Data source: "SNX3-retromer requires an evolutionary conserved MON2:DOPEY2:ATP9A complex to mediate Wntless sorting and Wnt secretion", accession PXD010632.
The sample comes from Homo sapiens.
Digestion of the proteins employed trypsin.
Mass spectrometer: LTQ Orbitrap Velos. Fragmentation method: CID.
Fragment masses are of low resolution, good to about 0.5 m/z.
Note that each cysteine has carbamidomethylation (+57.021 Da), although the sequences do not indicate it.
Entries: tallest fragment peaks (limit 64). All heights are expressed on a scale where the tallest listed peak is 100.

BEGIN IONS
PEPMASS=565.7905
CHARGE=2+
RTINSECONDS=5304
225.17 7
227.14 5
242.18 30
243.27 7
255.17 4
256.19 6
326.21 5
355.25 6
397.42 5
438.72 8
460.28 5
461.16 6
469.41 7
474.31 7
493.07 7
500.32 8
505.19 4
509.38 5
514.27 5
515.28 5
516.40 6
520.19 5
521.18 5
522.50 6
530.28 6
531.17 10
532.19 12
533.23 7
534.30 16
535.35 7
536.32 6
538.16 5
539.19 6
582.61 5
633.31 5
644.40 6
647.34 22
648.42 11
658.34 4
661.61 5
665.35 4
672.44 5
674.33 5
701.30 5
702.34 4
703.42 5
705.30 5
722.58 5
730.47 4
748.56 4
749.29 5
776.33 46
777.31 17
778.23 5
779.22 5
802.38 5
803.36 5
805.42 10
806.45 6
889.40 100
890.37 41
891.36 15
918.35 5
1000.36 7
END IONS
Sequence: LQIEDFEAR(+10)
Confidence in the match: confident
Not ruled out: none close
Theoretical neutral mass: 1129.5643 Da
Precursor error: +1.9 ppm
Explained intensity: 51%
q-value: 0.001
Fragment matches:
ion	m/z
y7	889.40
y6	776.33
y7 iso1	890.37
b2	242.18
y5	647.34
y6 iso1	777.31
y4	532.19
y5 iso1	648.42
y8-H2O++	500.32
b2-NH3	225.17
y2	256.19
b3	355.25
y4-NH3	515.28
y4-H2O	514.27